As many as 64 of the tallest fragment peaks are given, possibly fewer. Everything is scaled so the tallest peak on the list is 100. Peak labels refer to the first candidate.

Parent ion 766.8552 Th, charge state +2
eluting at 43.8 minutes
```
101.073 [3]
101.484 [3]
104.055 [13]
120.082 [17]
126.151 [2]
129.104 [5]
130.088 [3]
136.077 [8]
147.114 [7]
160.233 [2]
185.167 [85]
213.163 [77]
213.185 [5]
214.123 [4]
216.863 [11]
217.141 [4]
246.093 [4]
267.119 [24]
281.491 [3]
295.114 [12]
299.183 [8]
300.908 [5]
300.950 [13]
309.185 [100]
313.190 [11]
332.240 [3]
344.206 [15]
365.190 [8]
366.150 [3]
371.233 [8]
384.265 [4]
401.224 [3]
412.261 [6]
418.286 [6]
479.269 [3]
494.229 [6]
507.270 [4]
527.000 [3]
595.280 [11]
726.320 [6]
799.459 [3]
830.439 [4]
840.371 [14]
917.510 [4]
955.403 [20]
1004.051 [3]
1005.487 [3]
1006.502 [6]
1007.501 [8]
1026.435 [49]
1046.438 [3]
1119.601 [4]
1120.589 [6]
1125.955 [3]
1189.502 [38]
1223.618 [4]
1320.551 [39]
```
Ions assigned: immonium M = 104.06, y1-H2O = 129.10, y1-NH3 = 130.09, immonium Y = 136.08, y1 = 147.11, a2 = 185.17, b2 = 213.16, internal-NM = 246.09, internal-MY-CO = 267.12, internal-MY = 295.11, b3 = 344.21, y3 = 365.19, y4 = 494.23, b4 = 507.27, y5 = 595.28, y6 = 726.32, y7 = 840.37, y8 = 955.40, y9 = 1026.44, y10 = 1189.50, y11 = 1320.55
Interpretation: VIMYADNMTESMK (prob. 99%)
Elemental formula: C64H105N15O22S3 | Precursor mass error: +15.5 ppm | Intensity explained: 62% | Protein: UvrABC system protein B (uvrB, A0A2R8A0T5) | Organism: Carnobacterium divergens | Precursor neutral mass: 1531.696 Da | Order taken from the database: V1-I2, S11-M12

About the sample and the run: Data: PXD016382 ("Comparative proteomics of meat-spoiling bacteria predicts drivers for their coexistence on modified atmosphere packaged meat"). Conditions of this sample: material: bacterial cells; medium: meat simulation medium; time: exponential growth phase. Digestion was done with trypsin. Fragment spectra were generated by HCD and measured on Q Exactive HF-X.